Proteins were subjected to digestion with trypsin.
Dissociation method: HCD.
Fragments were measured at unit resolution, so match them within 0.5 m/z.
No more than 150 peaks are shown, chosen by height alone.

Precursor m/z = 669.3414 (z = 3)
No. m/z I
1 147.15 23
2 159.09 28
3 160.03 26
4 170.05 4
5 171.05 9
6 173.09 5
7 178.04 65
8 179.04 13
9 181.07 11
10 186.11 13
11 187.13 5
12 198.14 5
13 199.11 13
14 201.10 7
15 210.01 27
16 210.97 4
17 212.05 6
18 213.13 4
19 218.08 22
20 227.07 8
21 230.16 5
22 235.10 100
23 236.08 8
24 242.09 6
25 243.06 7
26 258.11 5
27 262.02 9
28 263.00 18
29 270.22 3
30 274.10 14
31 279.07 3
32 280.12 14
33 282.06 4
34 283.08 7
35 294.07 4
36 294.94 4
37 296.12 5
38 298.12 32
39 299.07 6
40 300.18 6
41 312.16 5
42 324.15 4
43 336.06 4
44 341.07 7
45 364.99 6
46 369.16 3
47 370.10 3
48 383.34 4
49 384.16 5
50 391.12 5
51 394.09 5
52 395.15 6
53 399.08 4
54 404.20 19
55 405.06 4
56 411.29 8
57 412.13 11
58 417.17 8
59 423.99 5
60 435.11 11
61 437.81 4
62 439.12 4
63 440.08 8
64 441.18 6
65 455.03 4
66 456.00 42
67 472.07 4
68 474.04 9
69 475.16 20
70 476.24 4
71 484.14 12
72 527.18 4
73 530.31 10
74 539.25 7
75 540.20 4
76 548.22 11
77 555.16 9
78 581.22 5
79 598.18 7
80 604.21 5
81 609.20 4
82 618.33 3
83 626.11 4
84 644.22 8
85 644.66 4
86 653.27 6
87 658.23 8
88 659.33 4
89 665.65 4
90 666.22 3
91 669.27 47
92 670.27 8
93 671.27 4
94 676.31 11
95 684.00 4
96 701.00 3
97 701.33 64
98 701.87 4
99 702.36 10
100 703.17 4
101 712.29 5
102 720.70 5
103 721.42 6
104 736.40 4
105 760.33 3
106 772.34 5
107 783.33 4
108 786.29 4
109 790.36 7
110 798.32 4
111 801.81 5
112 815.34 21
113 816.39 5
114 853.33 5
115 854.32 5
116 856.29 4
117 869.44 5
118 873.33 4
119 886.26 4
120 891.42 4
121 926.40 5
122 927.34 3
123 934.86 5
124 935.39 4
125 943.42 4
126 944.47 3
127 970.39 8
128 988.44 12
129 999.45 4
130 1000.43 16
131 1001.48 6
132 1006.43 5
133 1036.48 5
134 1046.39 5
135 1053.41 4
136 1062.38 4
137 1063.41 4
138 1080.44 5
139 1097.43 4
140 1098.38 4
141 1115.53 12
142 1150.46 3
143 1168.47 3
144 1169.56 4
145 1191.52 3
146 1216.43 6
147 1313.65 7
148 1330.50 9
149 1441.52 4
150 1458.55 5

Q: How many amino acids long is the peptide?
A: It has 18 residues.

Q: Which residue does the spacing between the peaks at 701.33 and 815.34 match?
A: The observed gap, 114.01, agrees with the residue mass of asparagine (N), 114.04.

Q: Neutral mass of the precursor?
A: (m/z − 1.00728) × 3 = 2005.002 Da.

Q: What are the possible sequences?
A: HPTVLQNTDGKNPEAWAK (confidence 99%)

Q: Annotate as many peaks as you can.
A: y1 (147.15), y2 (218.08), y3 (404.20), y4 (475.16), y5 (604.21), y6 (701.33), y7 (815.34), y8 (943.42), y9 (1000.43), y10 (1115.53), y12 (1330.50), b2 (235.10), b3 (336.06), b4 (435.11), b5 (548.22), b6 (676.31), b7 (790.36), b8 (891.42), b9 (1006.43), b10 (1063.41), b11 (1191.52), b13++ (701.87), y2-NH3 (201.10), b4-H2O (417.17), b5-H2O (530.31), b7-H2O (772.34), b9-H2O (988.44), W immonium (159.09), y3 13C (405.06), y4 13C (476.24), y7 13C (816.39), y9 13C (1001.48)